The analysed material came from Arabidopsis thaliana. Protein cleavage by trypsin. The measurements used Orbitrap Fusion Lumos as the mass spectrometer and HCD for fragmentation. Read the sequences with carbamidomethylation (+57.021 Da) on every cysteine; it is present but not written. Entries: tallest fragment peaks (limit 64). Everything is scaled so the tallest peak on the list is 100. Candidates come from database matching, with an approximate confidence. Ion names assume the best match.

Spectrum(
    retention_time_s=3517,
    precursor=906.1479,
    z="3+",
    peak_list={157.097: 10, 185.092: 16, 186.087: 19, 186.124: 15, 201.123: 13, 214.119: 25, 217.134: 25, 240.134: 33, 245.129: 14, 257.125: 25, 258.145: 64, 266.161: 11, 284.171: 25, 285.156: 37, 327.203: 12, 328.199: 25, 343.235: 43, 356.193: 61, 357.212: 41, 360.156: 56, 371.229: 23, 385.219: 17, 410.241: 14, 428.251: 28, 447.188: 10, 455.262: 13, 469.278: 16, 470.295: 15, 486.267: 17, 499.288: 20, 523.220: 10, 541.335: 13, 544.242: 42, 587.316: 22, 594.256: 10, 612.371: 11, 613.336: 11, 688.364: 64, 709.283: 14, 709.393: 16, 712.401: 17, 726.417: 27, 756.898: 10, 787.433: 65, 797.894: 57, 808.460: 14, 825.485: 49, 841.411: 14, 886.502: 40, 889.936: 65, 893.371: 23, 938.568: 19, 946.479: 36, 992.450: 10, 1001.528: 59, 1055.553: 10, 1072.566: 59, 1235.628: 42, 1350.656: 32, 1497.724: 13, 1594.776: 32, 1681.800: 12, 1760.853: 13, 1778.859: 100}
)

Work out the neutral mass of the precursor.
Computed: 2715.422 Da. Method: (m/z − 1.00728) × 3.

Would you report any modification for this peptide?
No.

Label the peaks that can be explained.
y16 at 1778.859, y16 2+ at 889.936, y7 at 787.433, b3 at 258.145, y6 at 688.364, internal-VAAN at 356.193, y9 at 1001.528, y10 at 1072.566, y14 2+ at 797.894, internal-PFD at 360.156, b9 at 825.485, a4 at 343.235, y11 at 1235.628, internal-PSPFD at 544.242, internal-SGLV at 357.212, y8 at 886.502, y5-H2O 2+ at 285.156, y17 2+ at 946.479, b3-H2O at 240.134, y14 at 1594.776, y12 at 1350.656, b8 at 726.417, y2 at 284.171, internal-AAN at 257.125, internal-NV at 214.119, internal-PF-CO at 217.134, b4 at 371.229, y5 at 587.316, b10 at 938.568, internal-AN at 186.087, y3 at 385.219, y4 at 486.267, internal-PS at 185.092, b8-NH3 at 709.393, internal-NV-CO at 186.124, b5 at 470.295, y15 2+ at 841.411, b9-NH3 at 808.460, internal-PF at 245.129, internal-PFDYAD at 709.283, y13 at 1497.724, b2 at 201.123, y16-H2O at 1760.853, b6 at 541.335, y15 at 1681.800, internal-NVI at 327.203, y2-H2O at 266.161, b7 at 612.371, internal-PFDY at 523.220, internal-PS-CO at 157.097, internal-SPFD at 447.188, internal-PFDYA at 594.256

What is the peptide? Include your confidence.
ISGLVAANVIPSPFDYADVVTTTTHK
Probability: 0.99